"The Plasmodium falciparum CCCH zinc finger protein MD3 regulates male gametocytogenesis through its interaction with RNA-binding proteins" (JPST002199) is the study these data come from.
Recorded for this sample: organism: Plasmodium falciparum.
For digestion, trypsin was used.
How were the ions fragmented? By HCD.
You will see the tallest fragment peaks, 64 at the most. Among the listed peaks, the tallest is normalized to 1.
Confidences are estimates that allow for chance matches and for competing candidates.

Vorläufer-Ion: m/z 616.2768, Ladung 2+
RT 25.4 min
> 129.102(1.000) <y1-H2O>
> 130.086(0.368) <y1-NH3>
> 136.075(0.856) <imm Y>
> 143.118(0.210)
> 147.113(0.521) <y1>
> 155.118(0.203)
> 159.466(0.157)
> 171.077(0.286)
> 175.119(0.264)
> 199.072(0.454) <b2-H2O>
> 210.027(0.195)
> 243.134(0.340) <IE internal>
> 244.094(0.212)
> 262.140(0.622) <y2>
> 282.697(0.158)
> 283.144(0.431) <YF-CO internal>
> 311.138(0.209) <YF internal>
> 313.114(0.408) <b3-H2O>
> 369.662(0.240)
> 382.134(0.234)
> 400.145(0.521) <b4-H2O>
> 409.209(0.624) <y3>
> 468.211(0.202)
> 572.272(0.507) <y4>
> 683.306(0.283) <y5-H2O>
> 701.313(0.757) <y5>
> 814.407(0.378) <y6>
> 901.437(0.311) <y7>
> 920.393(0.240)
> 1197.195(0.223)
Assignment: ESNSIEYFDK
Confidence: 99%
Modifications: none; Calculated mass: 1230.5404 Da; Precursor error: -1.1 ppm; Precursor neutral mass: 1230.539 Da